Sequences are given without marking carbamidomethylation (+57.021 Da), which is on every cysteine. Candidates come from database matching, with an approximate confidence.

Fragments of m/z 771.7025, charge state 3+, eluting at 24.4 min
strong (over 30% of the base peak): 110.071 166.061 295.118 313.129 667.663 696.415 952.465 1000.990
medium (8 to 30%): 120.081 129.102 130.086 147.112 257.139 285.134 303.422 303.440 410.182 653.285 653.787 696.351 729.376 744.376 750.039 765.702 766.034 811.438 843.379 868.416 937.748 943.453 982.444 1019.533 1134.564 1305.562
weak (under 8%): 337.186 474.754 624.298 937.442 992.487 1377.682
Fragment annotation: y1 147.112 | y7 696.415 | y8 811.438 | y9(2+) 474.754 | y10 1019.533 | y11 1134.564 | y14 1377.682 | y18(2+) 868.416 | y20(2+) 952.465 | y21(2+) 1000.990 | y21(3+) 667.663 | b1 166.061 | b2 313.129 | b3 410.182 | y1-H2O 129.102 | y1-NH3 130.086 | y20-H2O(2+) 943.453 | y21-NH3(2+) 992.487 | b2-H2O 295.118 | a2 285.134 | p-H2O(3+) 765.702 | p-NH3(3+) 766.034 | internal PPAA 337.186 | imm(H) 110.071 | imm(F) 120.081
Interpretation: [+27.9949]-HFPPAAATDTAADAHDPARPGAK
How sure: high, 90%
Mods: formylation on the N-terminus
Molecular formula: C100H149N31O33
Calculated mass: 2312.0934 Da
Precursor mass error: -3.3 ppm
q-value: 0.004
Precursor neutral mass: 2312.086 Da

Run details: The study covers Homo sapiens and Mycobacterium tuberculosis H37Rv. Protein digestion was performed with trypsin. The instrument in this experiment was Q Exactive HF-X.